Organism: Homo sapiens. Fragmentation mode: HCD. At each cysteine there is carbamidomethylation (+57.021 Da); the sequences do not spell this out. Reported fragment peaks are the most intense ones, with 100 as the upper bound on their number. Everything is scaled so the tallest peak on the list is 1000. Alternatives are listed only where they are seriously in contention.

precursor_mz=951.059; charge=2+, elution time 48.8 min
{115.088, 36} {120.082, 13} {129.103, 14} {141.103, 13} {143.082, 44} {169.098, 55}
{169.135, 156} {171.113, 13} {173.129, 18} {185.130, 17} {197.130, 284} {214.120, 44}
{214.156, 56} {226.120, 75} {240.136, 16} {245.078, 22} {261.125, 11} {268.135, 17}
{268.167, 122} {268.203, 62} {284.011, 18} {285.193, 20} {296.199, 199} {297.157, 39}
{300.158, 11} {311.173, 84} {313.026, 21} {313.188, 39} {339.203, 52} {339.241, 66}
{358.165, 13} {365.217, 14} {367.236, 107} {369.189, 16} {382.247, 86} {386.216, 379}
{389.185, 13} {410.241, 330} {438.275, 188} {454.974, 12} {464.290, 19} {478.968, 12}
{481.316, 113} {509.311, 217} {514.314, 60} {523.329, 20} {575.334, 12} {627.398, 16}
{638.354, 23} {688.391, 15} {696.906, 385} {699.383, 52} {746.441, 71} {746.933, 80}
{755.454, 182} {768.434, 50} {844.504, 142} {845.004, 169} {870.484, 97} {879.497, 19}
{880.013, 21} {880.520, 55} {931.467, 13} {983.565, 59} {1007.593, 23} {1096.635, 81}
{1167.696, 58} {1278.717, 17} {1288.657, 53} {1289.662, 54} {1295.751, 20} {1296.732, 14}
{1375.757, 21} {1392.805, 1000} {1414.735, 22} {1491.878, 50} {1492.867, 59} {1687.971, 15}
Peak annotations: 386.216 = y4, 514.314 = y5, 627.398 = y6, 755.454 = y7, 870.484 = y8, 983.565 = y9, 1167.696 = y11, 1295.751 = y12, 1392.805 = y13, 696.906 = y13++, 1491.878 = y14, 746.441 = y14++, 844.504 = y16++, 880.013 = y17++, 143.082 = b2, 214.120 = b3, 311.173 = b4, 410.241 = b5, 509.311 = b6, 369.189 = y4-NH3, 1278.717 = y12-NH3, 688.391 = y13-NH3++, 115.088 = a2, 382.247 = a5, 481.316 = a6, 141.103 = int(AP-CO), 169.098 = int(AP), 169.135 = int(PV-CO), 185.130 = int(AL), 197.130 = int(PV), 226.120 = int(PQ), 240.136 = int(AAP), 268.167 = int(APV), 296.199 = int(PVV), 297.157 = int(PQA), 313.188 = int(QAL), 339.203 = int(AAPV), 339.241 = int(LKP), 367.236 = int(APVV), 523.329 = int(PQALI), 638.354 = int(PQALID), 845.004 = y16++ isotope
Peptide call: AAAPVVPQALIDQLKPGGR - 0.99
Modified residues: none
Calculated mass: 1900.0894 Da
Cleavages seen: 13 of 18
Precursor neutral mass: 1900.103 Da
Stretches of unproven order: A9-L10, P16-R19